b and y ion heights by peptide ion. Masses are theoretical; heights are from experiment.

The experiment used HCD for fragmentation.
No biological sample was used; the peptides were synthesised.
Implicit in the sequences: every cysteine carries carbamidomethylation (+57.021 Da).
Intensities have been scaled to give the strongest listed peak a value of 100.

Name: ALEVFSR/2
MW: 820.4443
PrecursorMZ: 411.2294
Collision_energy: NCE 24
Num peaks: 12
175.119 5 y(1)
185.128 40 b(2)
262.151 7 y(2)
314.171 13 b(3)
319.169 6 y(5)++
375.711 13 y(6)++
409.219 27 y(3)
413.239 2 b(4)
508.288 40 y(4)
560.308 3 b(5)
637.330 100 y(5)
750.414 3 y(6)

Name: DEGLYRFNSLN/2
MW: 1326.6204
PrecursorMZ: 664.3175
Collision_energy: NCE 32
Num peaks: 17
133.061 45 y(1)
245.077 77 b(2)
246.145 7 y(2)
302.098 100 b(3)
333.177 1 y(3)
415.182 8 b(4)
498.233 2 b(8)++
541.749 9 b(9)++
578.246 2 b(5)
734.347 21 b(6)
750.389 11 y(6)
881.415 7 b(7)
913.453 37 y(7)
995.458 17 b(8)
1026.537 4 y(8)
1082.490 43 b(9)
1195.574 9 b(10)

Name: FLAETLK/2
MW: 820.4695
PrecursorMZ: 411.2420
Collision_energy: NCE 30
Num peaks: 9
147.113 10 y(1)
260.197 9 y(2)
261.160 13 b(2)
332.197 1 b(3)
337.708 1 y(6)++
361.245 16 y(3)
490.287 7 y(4)
561.324 100 y(5)
674.408 31 y(6)

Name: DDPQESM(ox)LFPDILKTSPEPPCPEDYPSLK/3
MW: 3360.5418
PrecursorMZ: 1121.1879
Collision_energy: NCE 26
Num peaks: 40
147.113 4 y(1)
231.061 2 b(2)
260.197 2 y(2)
328.114 4 b(3)
347.229 2 y(3)
444.282 28 y(4)
456.173 14 b(4)
554.753 2 y(9)++
585.215 24 b(5)
603.279 5 y(10)++
607.345 36 y(5)
651.805 100 y(11)++
672.247 9 b(6)
722.372 4 y(6)
764.853 7 y(13)++
808.369 3 y(14)++
819.283 10 b(7)
851.415 2 y(7)
917.432 1 b(16)++
922.940 9 y(16)++
932.367 22 b(8)
948.467 16 y(8)
979.482 8 y(17)++
1030.480 1 b(18)++
1036.024 5 y(18)++
1079.435 31 b(9)
1093.538 5 y(19)++
1108.498 4 y(9)
1142.064 45 y(20)++
1205.551 11 y(10)
1215.599 20 y(21)++
1272.141 5 y(22)++
1302.604 45 y(11)
1345.658 5 y(23)++
1389.174 8 y(24)++
1453.696 3 y(25)++
1528.699 21 y(13)
1615.731 6 y(14)
1716.779 5 y(15)
1833.858 2 b(16)

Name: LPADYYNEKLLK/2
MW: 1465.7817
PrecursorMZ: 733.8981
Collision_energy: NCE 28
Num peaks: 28
147.113 7 y(1)
211.144 9 b(2)
260.197 7 y(2)
282.181 4 b(3)
373.281 4 y(3)
397.208 8 b(4)
501.376 4 y(4)
535.798 2 y(8)++
547.761 2 b(9)++
560.271 3 b(5)
593.311 3 y(9)++
604.303 6 b(10)++
628.830 7 y(10)++
630.419 1 y(5)
660.845 4 b(11)++
677.356 100 y(11)++
723.335 1 b(6)
744.461 6 y(6)
837.378 1 b(7)
907.525 10 y(7)
966.420 2 b(8)
1070.588 10 y(8)
1094.515 4 b(9)
1185.615 11 y(9)
1207.599 6 b(10)
1256.652 16 y(10)
1320.683 4 b(11)
1353.705 3 y(11)

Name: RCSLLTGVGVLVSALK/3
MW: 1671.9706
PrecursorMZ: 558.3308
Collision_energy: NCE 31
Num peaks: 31
147.113 10 y(1)
159.073 3 b(2)++
259.131 1 b(4)++
260.197 7 y(2)
315.673 1 b(5)++
315.713 3 y(6)++
331.234 7 y(3)
365.247 1 y(7)++
366.197 6 b(6)++
394.708 5 b(7)++
404.171 3 b(3)
418.266 21 y(4)
443.292 1 y(9)++
444.242 6 b(8)++
472.753 10 b(9)++
517.255 29 b(4)
517.334 34 y(5)
522.287 5 b(10)++
578.829 2 b(11)++
630.339 25 b(5)
630.419 51 y(6)
707.398 1 b(14)++
729.487 20 y(7)
731.387 16 b(6)
786.508 100 y(8)
788.408 91 b(7)
885.577 8 y(9)
887.477 13 b(8)
942.598 15 y(10)
944.498 30 b(9)
1156.651 1 b(11)

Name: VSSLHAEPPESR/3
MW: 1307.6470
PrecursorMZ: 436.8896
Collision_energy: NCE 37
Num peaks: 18
175.119 9 y(1)
187.108 5 b(2)
244.627 2 y(4)++
262.151 33 y(2)
293.153 4 y(5)++
391.194 4 y(3)
461.723 18 y(8)++
488.246 18 y(4)
518.265 1 y(9)++
524.283 1 b(5)
561.781 1 y(10)++
585.299 100 y(5)
595.320 1 b(6)
605.297 3 y(11)++
714.342 16 y(6)
724.362 1 b(7)
785.379 42 y(7)
922.438 10 y(8)

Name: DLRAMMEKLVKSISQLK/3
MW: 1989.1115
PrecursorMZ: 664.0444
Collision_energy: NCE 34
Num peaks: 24
147.113 100 y(1)
229.118 53 b(2)
260.197 72 y(2)
385.219 11 b(3)
402.253 13 y(7)++
475.287 31 y(4)
488.241 9 b(8)++
544.783 56 b(9)++
572.377 14 y(10)++
587.297 18 b(5)
588.372 13 y(5)
594.317 27 b(10)++
658.365 32 b(11)++
675.404 99 y(6)
701.881 9 b(12)++
718.337 48 b(6)
803.499 83 y(7)
847.380 83 b(7)
865.968 20 b(15)++
902.567 48 y(8)
922.510 13 b(16)++
975.475 44 b(8)
1015.651 15 y(9)
1088.559 14 b(9)

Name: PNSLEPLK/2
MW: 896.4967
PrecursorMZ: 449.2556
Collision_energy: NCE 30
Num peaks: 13
147.113 41 y(1)
212.103 43 b(2)
260.197 9 y(2)
299.135 17 b(3)
357.250 100 y(3)
412.219 6 b(4)
486.292 15 y(4)
541.262 29 b(5)
599.376 10 y(5)
638.314 6 b(6)
686.408 56 y(6)
751.398 3 b(7)
800.451 73 y(7)

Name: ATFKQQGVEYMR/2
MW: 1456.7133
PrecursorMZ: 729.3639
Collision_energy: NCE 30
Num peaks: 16
173.092 3 b(2)
175.119 14 y(1)
306.159 7 y(2)
448.255 4 b(4)
469.223 18 y(3)
569.787 45 y(9)++
576.314 23 b(5)
598.265 22 y(4)
643.322 45 y(10)++
693.845 14 y(11)++
704.373 8 b(6)
754.355 50 y(6)
882.414 67 y(7)
1010.472 100 y(8)
1138.567 20 y(9)
1285.636 10 y(10)

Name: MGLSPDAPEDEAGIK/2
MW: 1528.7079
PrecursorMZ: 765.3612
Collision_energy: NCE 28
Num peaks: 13
147.113 16 y(1)
189.069 17 b(2)
302.153 24 b(3)
389.185 39 b(4)
517.298 7 y(5)
571.272 65 y(11)++
614.788 41 y(12)++
672.302 13 b(7)
858.420 53 y(8)
929.457 20 y(9)
1044.484 16 y(10)
1141.537 100 y(11)
1228.569 16 y(12)